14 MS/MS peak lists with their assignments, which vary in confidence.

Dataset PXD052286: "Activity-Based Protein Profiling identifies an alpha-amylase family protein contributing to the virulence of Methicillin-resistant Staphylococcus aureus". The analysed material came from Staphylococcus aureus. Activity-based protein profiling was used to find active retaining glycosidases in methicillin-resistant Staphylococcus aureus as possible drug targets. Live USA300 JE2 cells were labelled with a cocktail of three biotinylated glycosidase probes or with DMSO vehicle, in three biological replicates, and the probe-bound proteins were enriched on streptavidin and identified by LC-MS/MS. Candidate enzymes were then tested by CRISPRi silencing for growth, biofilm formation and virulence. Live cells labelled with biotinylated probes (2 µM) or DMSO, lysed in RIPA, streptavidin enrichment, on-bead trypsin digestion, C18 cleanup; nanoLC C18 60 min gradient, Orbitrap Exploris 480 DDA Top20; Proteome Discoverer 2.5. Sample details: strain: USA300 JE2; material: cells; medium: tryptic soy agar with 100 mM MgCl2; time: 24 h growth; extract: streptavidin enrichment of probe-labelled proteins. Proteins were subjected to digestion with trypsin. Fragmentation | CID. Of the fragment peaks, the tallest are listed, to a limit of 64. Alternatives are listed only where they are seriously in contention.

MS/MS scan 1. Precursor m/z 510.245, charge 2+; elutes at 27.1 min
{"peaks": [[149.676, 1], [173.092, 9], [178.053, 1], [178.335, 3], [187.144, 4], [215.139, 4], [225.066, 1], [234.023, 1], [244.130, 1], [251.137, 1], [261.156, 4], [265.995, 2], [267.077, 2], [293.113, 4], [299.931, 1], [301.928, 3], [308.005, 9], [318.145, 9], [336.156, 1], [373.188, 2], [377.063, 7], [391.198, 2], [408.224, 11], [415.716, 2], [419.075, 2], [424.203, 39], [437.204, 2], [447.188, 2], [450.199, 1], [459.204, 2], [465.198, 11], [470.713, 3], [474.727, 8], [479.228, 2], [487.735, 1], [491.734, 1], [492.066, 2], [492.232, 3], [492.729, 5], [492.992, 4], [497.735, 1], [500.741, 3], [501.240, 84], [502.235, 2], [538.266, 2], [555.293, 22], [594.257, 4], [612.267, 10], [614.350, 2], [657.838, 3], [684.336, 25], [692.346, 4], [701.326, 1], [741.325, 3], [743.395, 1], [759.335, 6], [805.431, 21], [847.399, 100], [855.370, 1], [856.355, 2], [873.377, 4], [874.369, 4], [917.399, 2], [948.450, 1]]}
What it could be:
1) ATYEFFNK, probability 0.99
Calculated mass: 1018.4760 Da
Bond coverage: 7 of 7
From protein: Asparagine--tRNA ligase (asnS, P67571)
Neutral mass: 1018.475 Da
Fragment ions:
y2	261.156
y3	408.224
y4	555.293
y5	684.336
y6	847.399
y6++	424.203
y7	948.450
y7++	474.727
b2	173.092
b3	336.156
b4	465.198
b5	612.267
b6	759.335
b7	873.377
y2-NH3	244.130
y3-NH3	391.198
y4-NH3	538.266
b3-H2O	318.145
b4-H2O	447.188
b5-H2O	594.257
b6-H2O	741.325
b7-H2O	855.370
b7-NH3	856.355
a4	437.204
parent-H2O++	501.240
YE internal	293.113

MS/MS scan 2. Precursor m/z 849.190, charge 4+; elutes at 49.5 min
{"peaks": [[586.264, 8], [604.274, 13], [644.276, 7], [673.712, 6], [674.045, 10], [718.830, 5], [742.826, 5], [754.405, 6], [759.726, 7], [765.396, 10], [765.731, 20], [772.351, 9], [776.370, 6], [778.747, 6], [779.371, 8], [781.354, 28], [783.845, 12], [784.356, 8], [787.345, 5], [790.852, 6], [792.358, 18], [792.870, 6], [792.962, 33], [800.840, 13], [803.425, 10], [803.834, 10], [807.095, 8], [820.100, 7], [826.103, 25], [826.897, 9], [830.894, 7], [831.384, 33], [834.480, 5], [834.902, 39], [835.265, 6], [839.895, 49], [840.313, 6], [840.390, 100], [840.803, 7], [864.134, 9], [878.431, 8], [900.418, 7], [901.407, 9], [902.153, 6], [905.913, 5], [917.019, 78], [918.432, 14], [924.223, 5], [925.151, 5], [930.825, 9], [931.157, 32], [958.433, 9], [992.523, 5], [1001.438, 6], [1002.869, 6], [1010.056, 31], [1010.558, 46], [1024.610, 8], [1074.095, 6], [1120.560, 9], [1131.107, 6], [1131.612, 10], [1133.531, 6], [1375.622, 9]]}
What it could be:
1) GATC(+57.02)TISNIGSAGGQWFTPVINHPEVAILGIGR, probability 0.90
Calculated mass: 3392.7299 Da
Bond coverage: 9 of 32
Neutral mass: 3392.731 Da
Fragment ions:
y10	1024.610
y15++	792.962
y17++	917.019
y18++	1010.056
y18+++	673.712
y19++	1074.095
y21++	1131.107
y21+++	754.405
y23+++	807.095
y24+++	826.103
y27+++	930.825
b6	604.274
b9	918.432
b12	1133.531
b15	1375.622
y16-H2O++	834.480
b6-H2O	586.264
b8-H2O	787.345
b9-H2O	900.418
b9-NH3	901.407
b10-NH3	958.433
y18+++ M+1	674.045
y18++ M+1	1010.558
y21++ M+1	1131.612

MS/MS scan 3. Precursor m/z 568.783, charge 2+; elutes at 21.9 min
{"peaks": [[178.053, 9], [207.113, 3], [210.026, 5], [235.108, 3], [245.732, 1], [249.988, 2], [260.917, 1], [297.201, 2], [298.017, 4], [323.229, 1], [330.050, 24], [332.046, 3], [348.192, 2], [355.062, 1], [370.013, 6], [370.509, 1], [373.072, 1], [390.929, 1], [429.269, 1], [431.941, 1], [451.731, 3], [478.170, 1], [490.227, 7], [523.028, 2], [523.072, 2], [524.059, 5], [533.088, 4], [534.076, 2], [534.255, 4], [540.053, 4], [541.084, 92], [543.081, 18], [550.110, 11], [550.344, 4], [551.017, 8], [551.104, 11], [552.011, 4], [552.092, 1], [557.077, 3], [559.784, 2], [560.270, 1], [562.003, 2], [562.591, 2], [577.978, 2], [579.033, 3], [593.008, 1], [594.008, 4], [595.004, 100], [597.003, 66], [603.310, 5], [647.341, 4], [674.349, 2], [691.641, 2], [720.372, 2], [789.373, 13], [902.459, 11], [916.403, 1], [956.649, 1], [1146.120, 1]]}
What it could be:
1) AYIDAINNDK, probability 0.90
Calculated mass: 1135.5510 Da
Bond coverage: 5 of 9
Neutral mass: 1135.551 Da
Fragment ions:
y4	490.227
y5	603.310
y6	674.349
y7	789.373
y8	902.459
y8++	451.731
b2	235.108
b3	348.192
b5	534.255
b6	647.341
a2	207.113
parent-H2O++	559.784
parent-NH3++	560.270

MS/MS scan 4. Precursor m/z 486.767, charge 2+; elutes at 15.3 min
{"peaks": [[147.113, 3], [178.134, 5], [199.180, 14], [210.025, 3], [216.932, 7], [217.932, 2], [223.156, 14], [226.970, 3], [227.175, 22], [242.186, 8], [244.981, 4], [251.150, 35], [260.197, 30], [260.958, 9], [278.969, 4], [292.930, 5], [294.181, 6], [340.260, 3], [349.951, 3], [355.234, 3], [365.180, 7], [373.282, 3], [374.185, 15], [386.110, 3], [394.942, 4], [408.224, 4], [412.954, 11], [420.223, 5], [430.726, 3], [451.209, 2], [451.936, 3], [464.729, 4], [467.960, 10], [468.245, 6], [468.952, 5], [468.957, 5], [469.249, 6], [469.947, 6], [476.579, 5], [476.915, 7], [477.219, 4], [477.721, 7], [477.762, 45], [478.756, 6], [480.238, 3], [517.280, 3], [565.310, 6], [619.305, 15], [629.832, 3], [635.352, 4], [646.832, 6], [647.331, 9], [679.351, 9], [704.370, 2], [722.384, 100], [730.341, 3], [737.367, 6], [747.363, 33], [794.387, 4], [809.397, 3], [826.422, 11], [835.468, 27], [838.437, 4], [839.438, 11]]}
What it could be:
1) HLSNINFK, probability 0.99
Calculated mass: 971.5189 Da
Bond coverage: 6 of 7
Neutral mass: 971.519 Da
Fragment ions:
y1	147.113
y2	294.181
y3	408.224
y5	635.352
y6	722.384
y7	835.468
b2	251.150
b5	565.310
b6	679.351
b7	826.422
y6-H2O	704.370
b7-NH3	809.397
a2	223.156
parent-H2O++	477.762

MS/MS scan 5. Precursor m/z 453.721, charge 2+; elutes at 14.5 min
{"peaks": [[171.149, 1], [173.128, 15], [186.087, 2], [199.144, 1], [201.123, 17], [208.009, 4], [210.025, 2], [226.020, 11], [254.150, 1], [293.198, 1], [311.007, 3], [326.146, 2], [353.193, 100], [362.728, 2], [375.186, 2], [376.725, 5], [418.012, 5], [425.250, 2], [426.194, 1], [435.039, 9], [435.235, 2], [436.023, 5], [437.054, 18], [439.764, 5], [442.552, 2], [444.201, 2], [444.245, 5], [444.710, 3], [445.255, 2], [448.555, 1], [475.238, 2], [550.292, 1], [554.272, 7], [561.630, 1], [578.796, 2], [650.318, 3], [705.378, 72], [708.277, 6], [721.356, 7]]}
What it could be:
1) NAADVMTGK, probability 0.90
Calculated mass: 905.4277 Da
Bond coverage: 2 of 8
Neutral mass: 905.427 Da
Fragment ions:
y6	650.318
y7	721.356
b2	186.087
parent-H2O++	444.710

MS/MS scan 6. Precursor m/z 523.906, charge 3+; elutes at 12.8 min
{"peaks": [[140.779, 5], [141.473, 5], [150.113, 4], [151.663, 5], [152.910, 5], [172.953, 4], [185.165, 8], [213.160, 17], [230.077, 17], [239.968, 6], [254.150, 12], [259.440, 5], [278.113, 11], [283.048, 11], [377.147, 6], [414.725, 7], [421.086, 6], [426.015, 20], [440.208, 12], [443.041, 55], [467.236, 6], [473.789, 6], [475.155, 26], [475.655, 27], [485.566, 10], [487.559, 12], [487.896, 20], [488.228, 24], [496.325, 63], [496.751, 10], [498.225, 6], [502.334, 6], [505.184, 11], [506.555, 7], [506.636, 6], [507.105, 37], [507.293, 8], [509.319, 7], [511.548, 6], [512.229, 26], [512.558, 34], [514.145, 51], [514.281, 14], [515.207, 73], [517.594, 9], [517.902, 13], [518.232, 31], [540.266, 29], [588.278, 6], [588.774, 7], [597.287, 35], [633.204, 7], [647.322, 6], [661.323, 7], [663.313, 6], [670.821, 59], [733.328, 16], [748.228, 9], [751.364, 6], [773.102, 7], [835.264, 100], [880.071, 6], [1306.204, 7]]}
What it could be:
1) DNFNSIASHHDNAK, probability 0.90
Calculated mass: 1568.6968 Da
Bond coverage: 6 of 13
Neutral mass: 1568.696 Da
Fragment ions:
y8++	440.208
y9++	496.751
y10++	540.266
y11++	597.287
y12++	670.821
y13+++	485.566
b2	230.077
b3	377.147
y11-H2O++	588.278
y11-NH3++	588.774
parent-H2O+++	517.902
parent-NH3+++	518.232

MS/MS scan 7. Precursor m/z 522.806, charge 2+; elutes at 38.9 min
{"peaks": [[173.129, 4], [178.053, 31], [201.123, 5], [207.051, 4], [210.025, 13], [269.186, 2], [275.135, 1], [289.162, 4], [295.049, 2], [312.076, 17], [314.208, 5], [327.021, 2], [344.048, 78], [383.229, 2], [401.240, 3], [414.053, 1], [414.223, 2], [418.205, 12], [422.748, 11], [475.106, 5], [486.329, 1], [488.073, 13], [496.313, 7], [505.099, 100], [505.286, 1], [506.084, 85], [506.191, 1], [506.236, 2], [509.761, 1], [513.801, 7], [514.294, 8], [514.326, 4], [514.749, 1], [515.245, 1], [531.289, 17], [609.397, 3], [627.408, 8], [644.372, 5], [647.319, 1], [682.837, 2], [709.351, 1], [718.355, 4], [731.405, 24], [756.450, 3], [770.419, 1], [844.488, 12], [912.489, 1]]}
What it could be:
1) SILDTILNR, probability 0.90
Calculated mass: 1043.5975 Da
Bond coverage: 3 of 8
From protein: Conjugal transfer protein (traE, A0A6F8P056)
Neutral mass: 1043.597 Da
Fragment ions:
y2	289.162
y6	731.405
y7	844.488
y7++	422.748
b2	201.123
b3	314.208
b7	756.450
a2	173.129
parent-H2O++	513.801
parent-NH3++	514.294

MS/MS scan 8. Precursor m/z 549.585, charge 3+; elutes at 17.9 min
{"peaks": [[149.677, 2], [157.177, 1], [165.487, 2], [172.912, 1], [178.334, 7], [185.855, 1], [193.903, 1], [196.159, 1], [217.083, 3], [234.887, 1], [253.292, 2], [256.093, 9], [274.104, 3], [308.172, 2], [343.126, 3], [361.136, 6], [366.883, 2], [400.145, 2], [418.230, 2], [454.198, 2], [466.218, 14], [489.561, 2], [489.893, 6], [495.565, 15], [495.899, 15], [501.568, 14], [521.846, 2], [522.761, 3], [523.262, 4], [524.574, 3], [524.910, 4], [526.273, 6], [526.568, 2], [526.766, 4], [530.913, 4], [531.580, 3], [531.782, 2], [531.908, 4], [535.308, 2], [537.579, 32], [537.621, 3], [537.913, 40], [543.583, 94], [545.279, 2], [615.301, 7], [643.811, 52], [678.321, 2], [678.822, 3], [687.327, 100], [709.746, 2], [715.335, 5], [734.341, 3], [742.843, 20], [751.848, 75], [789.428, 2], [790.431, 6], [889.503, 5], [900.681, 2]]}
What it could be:
1) GSESGNAIFNHDGVDK, probability 0.90
Calculated mass: 1645.7332 Da
Bond coverage: 7 of 15
From protein: Putative aldehyde dehydrogenase AldA (aldA, Q99X54)
Neutral mass: 1645.733 Da
Fragment ions:
y4	418.230
y8++	466.218
y9++	522.761
y11++	615.301
y12++	643.811
y13++	687.327
y14++	751.848
y14+++	501.568
b3	274.104
b4	361.136
y13-H2O++	678.321
y14-H2O++	742.843
b3-H2O	256.093
b4-H2O	343.126
b5-H2O	400.145
parent-H2O+++	543.583
SE internal	217.083
y13-H2O++ M+1	678.822

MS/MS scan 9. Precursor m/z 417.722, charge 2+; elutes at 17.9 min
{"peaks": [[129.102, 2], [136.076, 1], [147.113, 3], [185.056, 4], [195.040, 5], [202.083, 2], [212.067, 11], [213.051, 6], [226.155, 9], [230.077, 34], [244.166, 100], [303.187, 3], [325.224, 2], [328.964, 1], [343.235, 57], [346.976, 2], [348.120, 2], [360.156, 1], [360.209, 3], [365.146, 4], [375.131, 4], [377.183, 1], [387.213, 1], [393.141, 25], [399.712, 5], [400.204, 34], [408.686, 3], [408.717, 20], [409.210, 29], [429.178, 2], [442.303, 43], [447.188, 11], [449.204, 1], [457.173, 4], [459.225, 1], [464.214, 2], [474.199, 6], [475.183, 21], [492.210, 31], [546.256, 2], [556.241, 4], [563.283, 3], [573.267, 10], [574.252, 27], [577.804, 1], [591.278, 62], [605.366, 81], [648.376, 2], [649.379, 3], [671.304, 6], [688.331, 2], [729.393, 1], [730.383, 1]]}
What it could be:
1) DNYVVPK, probability 0.99
Calculated mass: 833.4283 Da
Bond coverage: 6 of 6
From protein: Bifunctional purine biosynthesis protein PurH (purH, P67543)
Neutral mass: 833.429 Da
Fragment ions:
y1	147.113
y2	244.166
y3	343.235
y4	442.303
y5	605.366
y5++	303.187
y6++	360.209
b2	230.077
b3	393.141
b4	492.210
b5	591.278
b6	688.331
y1-H2O	129.102
y2-H2O	226.155
y3-H2O	325.224
b2-H2O	212.067
b2-NH3	213.051
b3-H2O	375.131
b4-H2O	474.199
b4-NH3	475.183
b5-H2O	573.267
b5-NH3	574.252
b6-NH3	671.304
a2	202.083
a3	365.146
a4	464.214
a5	563.283
parent-H2O++	408.717
parent-NH3++	409.210
NYV internal	377.183
immonium Y	136.076

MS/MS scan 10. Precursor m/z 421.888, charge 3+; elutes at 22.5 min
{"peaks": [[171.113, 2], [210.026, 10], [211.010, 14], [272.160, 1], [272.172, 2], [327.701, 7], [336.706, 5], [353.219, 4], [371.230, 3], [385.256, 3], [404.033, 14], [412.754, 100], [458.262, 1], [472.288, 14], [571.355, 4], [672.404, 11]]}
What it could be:
1) YGLENHVYLR, probability 0.60
Neutral mass: 1262.642 Da
Fragment ions: none made

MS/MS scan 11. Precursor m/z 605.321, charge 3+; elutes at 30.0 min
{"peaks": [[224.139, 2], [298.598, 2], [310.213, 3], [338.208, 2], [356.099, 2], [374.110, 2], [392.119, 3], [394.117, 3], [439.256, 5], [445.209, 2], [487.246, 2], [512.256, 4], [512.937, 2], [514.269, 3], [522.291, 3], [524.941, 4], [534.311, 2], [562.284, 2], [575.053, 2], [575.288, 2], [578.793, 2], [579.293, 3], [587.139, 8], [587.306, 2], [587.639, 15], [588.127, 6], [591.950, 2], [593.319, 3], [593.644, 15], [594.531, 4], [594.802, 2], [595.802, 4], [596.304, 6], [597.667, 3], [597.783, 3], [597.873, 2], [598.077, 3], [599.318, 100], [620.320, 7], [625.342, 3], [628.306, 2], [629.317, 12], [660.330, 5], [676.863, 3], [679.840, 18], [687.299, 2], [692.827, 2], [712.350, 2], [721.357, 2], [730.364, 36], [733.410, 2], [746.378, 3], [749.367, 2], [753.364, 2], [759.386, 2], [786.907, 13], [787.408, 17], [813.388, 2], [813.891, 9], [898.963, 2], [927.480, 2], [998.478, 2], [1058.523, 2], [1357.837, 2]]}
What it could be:
1) QLITTTEGTMIIEHAR, probability 0.99
Calculated mass: 1812.9404 Da
Bond coverage: 8 of 15
Neutral mass: 1812.941 Da
Fragment ions:
y4	512.256
y5	625.342
y9++	514.269
y10++	578.793
y11++	629.317
y12++	679.840
y13++	730.364
y13+++	487.246
y14++	786.907
y14+++	524.941
y13-H2O++	721.357
b2-H2O	224.139
b3-NH3	338.208
b4-NH3	439.256
b9-H2O	927.480
b10-H2O	1058.523
parent-H2O+++	599.318
y10++ M+1	579.293
y14++ M+1	787.408

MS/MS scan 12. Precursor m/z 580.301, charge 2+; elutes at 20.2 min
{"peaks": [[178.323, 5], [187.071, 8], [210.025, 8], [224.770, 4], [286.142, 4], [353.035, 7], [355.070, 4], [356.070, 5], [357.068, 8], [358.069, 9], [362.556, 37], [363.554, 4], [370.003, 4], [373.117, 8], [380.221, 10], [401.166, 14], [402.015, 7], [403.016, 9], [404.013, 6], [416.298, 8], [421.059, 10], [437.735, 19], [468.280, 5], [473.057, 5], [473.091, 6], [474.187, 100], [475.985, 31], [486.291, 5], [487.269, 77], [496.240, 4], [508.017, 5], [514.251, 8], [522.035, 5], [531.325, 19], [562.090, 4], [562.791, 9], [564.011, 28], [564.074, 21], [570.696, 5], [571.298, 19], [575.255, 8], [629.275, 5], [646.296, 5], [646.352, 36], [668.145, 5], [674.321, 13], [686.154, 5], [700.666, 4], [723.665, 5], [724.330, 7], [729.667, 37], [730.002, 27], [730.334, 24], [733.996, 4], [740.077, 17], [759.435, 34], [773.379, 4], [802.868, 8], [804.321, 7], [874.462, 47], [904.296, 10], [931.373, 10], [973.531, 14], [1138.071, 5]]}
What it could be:
1) GEVDIDDLKR, probability 0.99
Calculated mass: 1158.5881 Da
Bond coverage: 6 of 9
From protein: Probable glycine dehydrogenase (decarboxylating) subunit 2 (gcvPB, P64219)
Neutral mass: 1158.587 Da
Fragment ions:
y3	416.298
y4	531.325
y5	646.352
y6	759.435
y6++	380.221
y7	874.462
y7++	437.735
y8	973.531
y8++	487.269
b2	187.071
b3	286.142
b4	401.166
b5	514.251
b6	629.275
b5-H2O	496.240
parent-H2O++	571.298

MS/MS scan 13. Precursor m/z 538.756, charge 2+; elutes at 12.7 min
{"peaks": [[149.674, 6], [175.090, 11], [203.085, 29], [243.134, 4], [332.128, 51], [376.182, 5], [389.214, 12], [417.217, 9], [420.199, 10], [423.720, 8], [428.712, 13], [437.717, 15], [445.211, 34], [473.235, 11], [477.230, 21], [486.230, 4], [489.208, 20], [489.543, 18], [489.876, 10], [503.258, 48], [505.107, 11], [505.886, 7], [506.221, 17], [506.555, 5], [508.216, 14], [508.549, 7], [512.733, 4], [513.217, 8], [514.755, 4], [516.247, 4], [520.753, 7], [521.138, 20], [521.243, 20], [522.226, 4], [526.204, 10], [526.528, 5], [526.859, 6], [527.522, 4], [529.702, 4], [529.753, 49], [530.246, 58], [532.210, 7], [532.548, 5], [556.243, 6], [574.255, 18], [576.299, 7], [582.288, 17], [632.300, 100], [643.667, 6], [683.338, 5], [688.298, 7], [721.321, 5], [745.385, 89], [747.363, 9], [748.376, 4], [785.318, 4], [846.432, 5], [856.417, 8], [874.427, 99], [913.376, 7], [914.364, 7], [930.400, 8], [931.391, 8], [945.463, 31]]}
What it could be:
1) MAELENNQK, probability 0.99
Calculated mass: 1075.4968 Da
Bond coverage: 7 of 8
Neutral mass: 1075.497 Da
Fragment ions:
y3	389.214
y4	503.258
y5	632.300
y6	745.385
y7	874.427
y7++	437.717
y8	945.463
y8++	473.235
b2	203.085
b3	332.128
b4	445.211
b5	574.255
b6	688.298
b8	930.400
y4-NH3	486.230
y7-H2O	856.417
y7-H2O++	428.712
b5-H2O	556.243
b7-NH3	785.318
b8-NH3	913.376
a2	175.090
a4	417.217
parent-H2O++	529.753
parent-NH3++	530.246
EL internal	243.134

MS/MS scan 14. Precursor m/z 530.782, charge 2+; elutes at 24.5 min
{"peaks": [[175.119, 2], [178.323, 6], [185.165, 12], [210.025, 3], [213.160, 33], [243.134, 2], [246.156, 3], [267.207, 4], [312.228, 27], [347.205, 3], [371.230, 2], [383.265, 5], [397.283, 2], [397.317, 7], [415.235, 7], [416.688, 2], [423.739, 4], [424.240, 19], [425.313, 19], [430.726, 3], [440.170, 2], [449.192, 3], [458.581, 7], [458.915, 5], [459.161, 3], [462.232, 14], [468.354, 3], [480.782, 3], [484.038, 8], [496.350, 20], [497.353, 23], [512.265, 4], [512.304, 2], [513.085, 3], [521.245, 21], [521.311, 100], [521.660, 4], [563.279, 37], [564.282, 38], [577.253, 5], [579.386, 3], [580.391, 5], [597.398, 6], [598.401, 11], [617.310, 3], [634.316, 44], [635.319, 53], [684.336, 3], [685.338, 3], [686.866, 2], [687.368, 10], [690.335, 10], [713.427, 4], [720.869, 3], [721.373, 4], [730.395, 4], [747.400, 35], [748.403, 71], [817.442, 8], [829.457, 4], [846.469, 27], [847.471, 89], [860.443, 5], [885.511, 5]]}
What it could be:
1) SLGILQNC(+57.02)R, probability 0.90
Calculated mass: 1059.5495 Da
Bond coverage: 5 of 8
From protein: Protein-arginine kinase (mcsB, P65205)
Neutral mass: 1059.549 Da
Fragment ions:
y1	175.119
y3	449.192
y4	577.253
y5	690.335
y7	860.443
y7++	430.726
b4	371.230